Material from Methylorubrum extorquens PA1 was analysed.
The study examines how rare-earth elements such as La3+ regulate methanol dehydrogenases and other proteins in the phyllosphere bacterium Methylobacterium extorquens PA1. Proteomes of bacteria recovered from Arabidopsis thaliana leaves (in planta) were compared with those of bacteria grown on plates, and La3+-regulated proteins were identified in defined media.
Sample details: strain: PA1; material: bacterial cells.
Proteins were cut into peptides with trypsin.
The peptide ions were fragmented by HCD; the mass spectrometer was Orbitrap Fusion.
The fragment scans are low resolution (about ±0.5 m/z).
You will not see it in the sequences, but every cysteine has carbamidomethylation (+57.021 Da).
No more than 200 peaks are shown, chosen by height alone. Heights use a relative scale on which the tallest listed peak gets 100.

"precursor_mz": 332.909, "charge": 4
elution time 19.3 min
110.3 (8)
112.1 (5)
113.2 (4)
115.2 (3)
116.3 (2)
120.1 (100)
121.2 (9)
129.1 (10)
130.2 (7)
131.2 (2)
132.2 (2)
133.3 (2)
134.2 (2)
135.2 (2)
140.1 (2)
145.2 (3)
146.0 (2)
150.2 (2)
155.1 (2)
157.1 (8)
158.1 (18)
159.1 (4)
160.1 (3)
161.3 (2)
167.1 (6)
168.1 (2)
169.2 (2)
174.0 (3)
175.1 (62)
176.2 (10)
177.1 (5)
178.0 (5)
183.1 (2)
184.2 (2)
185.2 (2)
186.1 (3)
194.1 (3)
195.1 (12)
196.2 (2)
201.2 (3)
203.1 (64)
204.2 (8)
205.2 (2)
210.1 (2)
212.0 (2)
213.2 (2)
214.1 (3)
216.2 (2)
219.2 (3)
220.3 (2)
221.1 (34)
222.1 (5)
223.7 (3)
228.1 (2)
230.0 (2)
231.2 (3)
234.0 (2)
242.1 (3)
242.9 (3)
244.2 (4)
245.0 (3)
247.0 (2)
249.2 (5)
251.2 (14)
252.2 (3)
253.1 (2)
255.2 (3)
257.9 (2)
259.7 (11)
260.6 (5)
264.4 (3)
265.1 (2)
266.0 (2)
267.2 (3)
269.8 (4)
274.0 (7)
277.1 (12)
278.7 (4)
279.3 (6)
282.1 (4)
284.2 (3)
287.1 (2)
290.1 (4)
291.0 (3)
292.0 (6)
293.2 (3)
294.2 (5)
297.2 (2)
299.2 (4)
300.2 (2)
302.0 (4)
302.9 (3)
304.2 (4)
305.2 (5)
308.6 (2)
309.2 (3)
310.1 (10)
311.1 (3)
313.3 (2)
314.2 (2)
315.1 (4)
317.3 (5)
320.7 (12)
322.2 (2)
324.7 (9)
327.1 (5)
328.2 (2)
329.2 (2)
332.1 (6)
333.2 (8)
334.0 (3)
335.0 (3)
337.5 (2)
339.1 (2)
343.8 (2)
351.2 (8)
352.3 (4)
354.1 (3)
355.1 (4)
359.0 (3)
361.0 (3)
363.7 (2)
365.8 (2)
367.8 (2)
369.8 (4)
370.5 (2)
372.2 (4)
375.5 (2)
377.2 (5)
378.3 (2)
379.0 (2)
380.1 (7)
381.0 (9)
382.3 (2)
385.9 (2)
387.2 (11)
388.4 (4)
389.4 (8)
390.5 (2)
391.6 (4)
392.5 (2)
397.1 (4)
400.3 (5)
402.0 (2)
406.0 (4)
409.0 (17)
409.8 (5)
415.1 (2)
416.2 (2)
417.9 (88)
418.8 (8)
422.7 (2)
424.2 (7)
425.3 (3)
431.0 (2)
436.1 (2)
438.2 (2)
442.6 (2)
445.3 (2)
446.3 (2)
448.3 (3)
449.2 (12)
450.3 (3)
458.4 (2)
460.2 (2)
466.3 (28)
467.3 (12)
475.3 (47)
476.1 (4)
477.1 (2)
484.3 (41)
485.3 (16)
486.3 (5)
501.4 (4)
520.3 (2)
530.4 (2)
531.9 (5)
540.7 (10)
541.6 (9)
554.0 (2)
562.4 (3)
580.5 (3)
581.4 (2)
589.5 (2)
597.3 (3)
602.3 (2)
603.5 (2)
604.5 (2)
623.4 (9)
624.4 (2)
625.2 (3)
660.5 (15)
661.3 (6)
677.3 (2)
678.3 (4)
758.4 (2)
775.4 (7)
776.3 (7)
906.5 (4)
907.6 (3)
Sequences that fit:
#1 TFMDGHRPPDR | almost certain
Mods: none | Molecular formula: C56H85N19O17S | Calculated monoisotopic mass: 1327.6092 Da | Explained intensity: 37% | Protein: D-glycerate dehydrogenase (BK022_06510, A0A1S1P7U0) | Protein positions: 318-328 | Species: Methylorubrum extorquens | Measured neutral mass: 1327.607 Da
Ions assigned: 120.1 [immonium F], 158.1 [y1-NH3+], 175.1 [y1+], 221.1 [a2+], 249.2 [b2+], 320.7 [y5++], 387.2 [y3+], 417.9 [y7++], 466.3 [y4-H2O+ or y8-H2O++], 475.3 [y8++], 484.3 [y4+], 485.3 [y4+ isotope], 540.7 [y9++]